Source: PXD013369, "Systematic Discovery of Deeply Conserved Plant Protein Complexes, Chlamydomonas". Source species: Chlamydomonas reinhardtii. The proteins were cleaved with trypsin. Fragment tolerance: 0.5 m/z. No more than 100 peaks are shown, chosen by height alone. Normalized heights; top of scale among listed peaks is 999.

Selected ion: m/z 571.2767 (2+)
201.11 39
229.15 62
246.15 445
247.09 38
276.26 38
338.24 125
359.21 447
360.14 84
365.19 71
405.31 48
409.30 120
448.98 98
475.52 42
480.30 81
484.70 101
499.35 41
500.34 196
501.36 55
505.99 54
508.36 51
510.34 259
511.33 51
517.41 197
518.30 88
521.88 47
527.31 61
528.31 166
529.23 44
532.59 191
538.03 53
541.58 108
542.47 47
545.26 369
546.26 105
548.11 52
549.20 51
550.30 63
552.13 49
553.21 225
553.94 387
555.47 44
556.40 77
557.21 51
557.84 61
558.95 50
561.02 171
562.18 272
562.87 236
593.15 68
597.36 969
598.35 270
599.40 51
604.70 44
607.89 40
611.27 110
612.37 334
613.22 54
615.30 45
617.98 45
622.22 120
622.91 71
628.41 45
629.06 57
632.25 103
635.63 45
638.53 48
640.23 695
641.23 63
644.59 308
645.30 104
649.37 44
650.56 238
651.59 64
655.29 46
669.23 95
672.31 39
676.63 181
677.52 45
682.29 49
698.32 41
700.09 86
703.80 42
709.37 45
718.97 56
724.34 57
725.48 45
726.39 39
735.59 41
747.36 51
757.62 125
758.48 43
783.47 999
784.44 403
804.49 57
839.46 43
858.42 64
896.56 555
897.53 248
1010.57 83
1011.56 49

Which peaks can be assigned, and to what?
338.24  y2
409.30  y3
510.34  y4
597.36  y5
783.47  y6
896.56  y7
448.98  y7(2+)
1010.57  y8
246.15  b2
359.21  b3
545.26  b4
632.25  b5
804.49  b7
229.15  b2-NH3
527.31  b4-H2O
528.31  b4-NH3
615.30  b5-NH3
562.18  precursor-H2O(2+)
360.14  b3 iso1
511.33  y4 iso1
529.23  b4-NH3 iso1
546.26  b4 iso1
598.35  y5 iso1
784.44  y6 iso1
897.53  y7 iso1
1011.56  y8 iso1

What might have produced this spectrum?
MNLWSTAYR, high, 99%

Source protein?
Queuine tRNA-ribosyltransferase accessory subunit 2 (CHLRE_10g451000v5, A0A2K3DB64), residues 375 to 383.

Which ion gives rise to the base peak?
At m/z 783.47 the ion is y6, which denotes the last 6 residues (WSTAYR), charge 1+.